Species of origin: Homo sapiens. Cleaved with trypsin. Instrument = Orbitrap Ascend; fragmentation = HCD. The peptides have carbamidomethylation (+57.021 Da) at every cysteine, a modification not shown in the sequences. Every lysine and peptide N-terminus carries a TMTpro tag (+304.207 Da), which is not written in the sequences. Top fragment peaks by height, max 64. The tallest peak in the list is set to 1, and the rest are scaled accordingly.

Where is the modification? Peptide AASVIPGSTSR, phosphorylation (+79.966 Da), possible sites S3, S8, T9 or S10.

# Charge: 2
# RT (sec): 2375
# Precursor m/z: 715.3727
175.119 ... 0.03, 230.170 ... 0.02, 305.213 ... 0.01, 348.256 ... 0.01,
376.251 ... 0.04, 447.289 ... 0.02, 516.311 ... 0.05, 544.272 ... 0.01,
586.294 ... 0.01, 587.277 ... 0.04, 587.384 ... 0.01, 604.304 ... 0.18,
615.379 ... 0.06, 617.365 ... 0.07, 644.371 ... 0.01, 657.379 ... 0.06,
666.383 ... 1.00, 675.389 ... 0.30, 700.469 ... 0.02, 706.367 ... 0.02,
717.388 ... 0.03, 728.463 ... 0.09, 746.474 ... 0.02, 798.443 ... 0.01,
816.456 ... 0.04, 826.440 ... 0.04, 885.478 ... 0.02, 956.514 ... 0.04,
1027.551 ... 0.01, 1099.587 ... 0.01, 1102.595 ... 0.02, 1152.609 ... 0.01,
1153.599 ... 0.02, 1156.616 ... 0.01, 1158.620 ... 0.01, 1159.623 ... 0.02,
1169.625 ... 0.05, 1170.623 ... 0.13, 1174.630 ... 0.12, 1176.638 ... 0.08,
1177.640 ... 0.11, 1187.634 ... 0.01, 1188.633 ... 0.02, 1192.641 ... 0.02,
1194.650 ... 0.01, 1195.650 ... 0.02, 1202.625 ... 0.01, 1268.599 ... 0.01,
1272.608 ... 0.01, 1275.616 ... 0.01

The ions y6 at 604.304, y8 at 816.456 and b5 at 826.440 fit S3 and not S8. Placement on S3 fits y6 at 604.304, y8 at 816.456 and b5 at 826.440; placement on T9 does not. A modification at S3 accounts for y6 at 604.304, y8 at 816.456 and b5 at 826.440, whereas one at S10 does not. The residue carrying it is S3: AAS[Phospho]VIPGSTSR.

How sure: firm
Fragment assignments:
y1 175.12
tag ion 305.21
a1 348.26
b1 376.25
b2 447.29
b3-H3PO4 516.31
a3 586.29
y6-NH3 587.28
y6 604.30
b4-H3PO4 615.38
precursor-H3PO4++ 666.38
precursor-H2O++ 706.37
y7 717.39
b5-H3PO4 728.46
y8-H2O 798.44
y8 816.46
b5 826.44
y9-H3PO4 885.48
y10-H3PO4 956.51